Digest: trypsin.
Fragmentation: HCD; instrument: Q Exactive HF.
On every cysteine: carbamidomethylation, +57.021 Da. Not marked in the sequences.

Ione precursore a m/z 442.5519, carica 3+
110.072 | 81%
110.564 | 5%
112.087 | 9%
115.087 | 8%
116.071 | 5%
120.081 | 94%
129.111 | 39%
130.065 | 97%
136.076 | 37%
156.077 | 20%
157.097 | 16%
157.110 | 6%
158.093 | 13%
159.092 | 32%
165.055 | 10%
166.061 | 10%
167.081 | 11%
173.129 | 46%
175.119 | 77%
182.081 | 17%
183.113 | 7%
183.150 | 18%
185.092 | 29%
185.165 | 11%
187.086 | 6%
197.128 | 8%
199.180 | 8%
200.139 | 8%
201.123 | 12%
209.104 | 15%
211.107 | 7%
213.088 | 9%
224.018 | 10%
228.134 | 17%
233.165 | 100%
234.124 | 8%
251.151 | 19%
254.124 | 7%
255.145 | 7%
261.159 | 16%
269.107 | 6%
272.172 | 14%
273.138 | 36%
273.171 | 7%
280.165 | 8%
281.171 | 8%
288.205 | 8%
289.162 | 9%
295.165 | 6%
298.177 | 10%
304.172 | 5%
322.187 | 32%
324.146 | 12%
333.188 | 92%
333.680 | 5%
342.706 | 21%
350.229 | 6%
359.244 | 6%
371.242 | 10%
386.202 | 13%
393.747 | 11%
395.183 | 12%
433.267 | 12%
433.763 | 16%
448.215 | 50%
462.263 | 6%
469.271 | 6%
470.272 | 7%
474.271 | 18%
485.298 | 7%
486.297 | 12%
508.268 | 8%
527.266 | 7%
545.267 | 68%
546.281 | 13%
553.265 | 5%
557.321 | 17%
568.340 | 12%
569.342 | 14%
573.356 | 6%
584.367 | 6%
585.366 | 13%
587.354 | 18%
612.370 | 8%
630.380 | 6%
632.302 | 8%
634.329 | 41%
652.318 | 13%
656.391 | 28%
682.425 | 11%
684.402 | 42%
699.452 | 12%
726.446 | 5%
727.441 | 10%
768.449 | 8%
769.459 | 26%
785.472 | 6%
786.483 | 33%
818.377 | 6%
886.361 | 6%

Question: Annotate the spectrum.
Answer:
* 175.119 = y1 +R
* 333.188 = y3 +GT
* 448.215 = y4 +D
* 545.267 = y5 +P
* 273.138 = y5++
* 632.302 = y6 +S
* 818.377 = y7 +W
* 322.187 = b3 +IAH
* 508.268 = b4 +W
* 157.110 = y1-H2O
* 158.093 = y1-NH3
* 395.183 = int AHW
* 110.072 = H immonium
* 112.087 = R-NH3 immonium
* 159.092 = W immonium

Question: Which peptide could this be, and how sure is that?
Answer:
1) IAHWWSPDGTR (secure, 98%)

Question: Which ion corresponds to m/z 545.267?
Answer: The signal at m/z 545.267 is annotated y5: the last 5 residues (PDGTR), charge 1+.

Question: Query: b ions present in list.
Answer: b3 and b4.